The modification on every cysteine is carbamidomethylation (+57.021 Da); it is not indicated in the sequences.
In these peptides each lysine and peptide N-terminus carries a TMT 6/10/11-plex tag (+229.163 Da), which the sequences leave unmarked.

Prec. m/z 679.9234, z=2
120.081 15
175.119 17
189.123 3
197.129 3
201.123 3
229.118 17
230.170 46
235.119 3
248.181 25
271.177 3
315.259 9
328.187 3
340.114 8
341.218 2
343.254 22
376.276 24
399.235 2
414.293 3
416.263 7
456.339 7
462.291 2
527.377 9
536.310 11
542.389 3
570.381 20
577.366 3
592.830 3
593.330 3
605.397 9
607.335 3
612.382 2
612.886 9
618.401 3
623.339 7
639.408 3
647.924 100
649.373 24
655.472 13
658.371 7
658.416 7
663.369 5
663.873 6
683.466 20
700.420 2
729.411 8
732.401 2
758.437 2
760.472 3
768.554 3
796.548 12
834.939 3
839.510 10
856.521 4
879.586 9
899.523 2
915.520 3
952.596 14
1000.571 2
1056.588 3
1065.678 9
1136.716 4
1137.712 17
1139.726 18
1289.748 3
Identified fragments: y1 (175.119); y3 (416.263); b1 (343.254); b2 (456.339); b3 (570.381); b4 (683.466); b5 (796.548); y2-17 (271.177); y3-17 (399.235); y5-64 (612.382); y7-64 (839.510); y8-64 (952.596); b6-64 (879.586); a1 (315.259); a3 (542.389); a4 (655.472); a5 (768.554); p-64^2+ (647.924); tag ion (230.170)
First choice: LLNILM[Oxidation]QLR
Confidence in the match: 99%
Other candidates: none found
Calculated monoisotopic mass: 1357.8318 Da | Backbone bonds with an ion: 7 of 8 | Measured neutral mass: 1357.832 Da

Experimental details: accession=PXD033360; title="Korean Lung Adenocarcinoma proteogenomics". Sample species: Homo sapiens. Experimental condition: material: lung tissue; clinical group: never-smoker lung adenocarcinoma without EGFR or ALK alteration; extract: tryptic peptides, high-pH reversed-phase fraction, global proteome; fraction: 13. Digestion protease: trypsin. Fragmentation was carried out by HCD, with Q Exactive as the instrument.